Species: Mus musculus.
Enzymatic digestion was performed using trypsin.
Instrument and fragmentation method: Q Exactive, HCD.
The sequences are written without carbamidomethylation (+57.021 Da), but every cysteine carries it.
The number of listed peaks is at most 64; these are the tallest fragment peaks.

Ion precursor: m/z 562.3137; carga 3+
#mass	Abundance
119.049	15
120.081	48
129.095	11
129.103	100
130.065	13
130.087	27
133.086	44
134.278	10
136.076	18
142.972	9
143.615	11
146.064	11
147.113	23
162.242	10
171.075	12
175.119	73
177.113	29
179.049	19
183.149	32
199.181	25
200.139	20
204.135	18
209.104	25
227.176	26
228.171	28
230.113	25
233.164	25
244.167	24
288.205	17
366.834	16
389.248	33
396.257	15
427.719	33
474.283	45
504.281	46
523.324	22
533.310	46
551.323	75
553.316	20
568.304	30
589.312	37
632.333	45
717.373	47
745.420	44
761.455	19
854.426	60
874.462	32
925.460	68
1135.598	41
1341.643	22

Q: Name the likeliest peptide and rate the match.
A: ILTQNIQEIQDTIR (99%)

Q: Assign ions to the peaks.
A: y1 = 175.119 | a2 = 199.181 | b2 = 227.176 | y2 = 288.205 | y3 = 389.248 | y4 = 504.281 | y5 = 632.333 | y6 = 745.420 | y7 = 874.462

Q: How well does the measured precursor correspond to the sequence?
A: Referenced to the computed m/z of 562.3125, the error is +2.2 ppm.

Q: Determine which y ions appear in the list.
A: y1, y2, y3, y4, y5, y6 and y7.